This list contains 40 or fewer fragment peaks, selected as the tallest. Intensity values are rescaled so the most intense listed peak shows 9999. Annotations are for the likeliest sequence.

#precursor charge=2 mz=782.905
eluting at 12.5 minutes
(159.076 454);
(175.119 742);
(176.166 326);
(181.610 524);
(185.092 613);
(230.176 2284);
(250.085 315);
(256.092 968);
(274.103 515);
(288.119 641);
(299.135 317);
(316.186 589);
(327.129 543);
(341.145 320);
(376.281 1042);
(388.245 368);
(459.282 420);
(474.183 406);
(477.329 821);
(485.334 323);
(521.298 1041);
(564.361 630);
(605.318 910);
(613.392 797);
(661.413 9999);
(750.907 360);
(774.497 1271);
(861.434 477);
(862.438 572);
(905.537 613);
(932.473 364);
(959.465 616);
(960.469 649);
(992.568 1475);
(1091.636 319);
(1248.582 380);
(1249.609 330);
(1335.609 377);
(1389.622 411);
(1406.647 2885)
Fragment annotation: 159.076 a2 | 185.092 int PS | 256.092 b3-H2O | 274.103 b3 | 288.119 int SAE | 327.129 b4-H2O | 376.281 y1 | 474.183 b5 | 477.329 y2 | 564.361 y3 | 661.413 y4 | 774.497 y5 | 905.537 y6 | 992.568 y7 | 1091.636 y8
Proposed peptide: ADSAEVSMIPSTK[TMT6plex]
Reliability: 90%
Matched intensity: 55%
Bond coverage: 9 of 12
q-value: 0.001
Species: Escherichia coli

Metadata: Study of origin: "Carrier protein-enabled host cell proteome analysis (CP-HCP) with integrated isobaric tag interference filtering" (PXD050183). Sample: Escherichia coli. The sample: strain: DH5-alpha; material: cell lysate digest; medium: LB broth. Protein cleavage by trypsin. The instrument in this experiment was Orbitrap Fusion; ions were fragmented by HCD.